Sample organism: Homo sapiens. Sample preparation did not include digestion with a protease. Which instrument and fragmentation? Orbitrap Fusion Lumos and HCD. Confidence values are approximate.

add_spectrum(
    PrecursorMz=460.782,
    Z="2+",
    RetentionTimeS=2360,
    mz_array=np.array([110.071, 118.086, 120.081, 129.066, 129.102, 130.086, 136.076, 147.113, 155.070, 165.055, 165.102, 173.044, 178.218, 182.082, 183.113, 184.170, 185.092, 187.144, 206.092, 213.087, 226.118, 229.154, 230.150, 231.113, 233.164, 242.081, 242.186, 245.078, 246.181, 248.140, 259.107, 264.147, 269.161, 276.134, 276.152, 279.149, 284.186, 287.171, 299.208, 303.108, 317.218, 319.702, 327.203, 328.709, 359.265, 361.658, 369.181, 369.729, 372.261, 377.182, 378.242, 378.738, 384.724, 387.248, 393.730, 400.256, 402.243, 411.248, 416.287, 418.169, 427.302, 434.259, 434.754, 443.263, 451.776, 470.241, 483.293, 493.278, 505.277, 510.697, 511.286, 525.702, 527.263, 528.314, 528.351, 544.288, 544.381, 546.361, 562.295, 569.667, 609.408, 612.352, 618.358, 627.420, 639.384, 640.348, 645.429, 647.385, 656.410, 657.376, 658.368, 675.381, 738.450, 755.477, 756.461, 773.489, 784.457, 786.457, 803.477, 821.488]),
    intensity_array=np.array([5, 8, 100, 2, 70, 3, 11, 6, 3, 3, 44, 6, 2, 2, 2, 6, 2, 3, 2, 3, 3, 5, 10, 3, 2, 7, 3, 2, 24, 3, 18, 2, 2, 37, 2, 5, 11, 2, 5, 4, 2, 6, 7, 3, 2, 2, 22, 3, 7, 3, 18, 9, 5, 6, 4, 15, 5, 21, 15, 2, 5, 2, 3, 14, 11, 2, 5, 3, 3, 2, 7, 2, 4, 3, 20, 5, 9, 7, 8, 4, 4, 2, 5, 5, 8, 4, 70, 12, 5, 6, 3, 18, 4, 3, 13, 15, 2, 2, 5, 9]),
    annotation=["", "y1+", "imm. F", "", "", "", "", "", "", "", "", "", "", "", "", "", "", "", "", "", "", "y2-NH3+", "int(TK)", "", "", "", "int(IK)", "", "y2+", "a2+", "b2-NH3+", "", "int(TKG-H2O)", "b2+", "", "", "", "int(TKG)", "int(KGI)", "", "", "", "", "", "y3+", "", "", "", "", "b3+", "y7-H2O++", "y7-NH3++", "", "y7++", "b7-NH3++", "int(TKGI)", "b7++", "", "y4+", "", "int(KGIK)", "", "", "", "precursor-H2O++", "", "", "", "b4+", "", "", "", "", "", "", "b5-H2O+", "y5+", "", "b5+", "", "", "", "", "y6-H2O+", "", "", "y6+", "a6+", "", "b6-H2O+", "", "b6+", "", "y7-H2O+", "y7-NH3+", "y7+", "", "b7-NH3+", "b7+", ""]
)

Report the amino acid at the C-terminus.
Valine, written V.

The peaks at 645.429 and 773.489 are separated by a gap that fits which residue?
For a gap of 128.060, the match is glutamine (Q), with residue mass 128.059.

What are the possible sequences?
FQTKGIKV (99%)

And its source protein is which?
ATP-dependent RNA helicase DDX24 (DDX24, Q9GZR7), residues 18 to 25.

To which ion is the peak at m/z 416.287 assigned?
The peak at m/z 416.287 is assigned to y4+, which represents the last 4 residues (GIKV), charge 1+.

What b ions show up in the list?
b2, b3, b4, b5, b6 and b7.

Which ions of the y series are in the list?
y1, y2, y3, y4, y5, y6 and y7.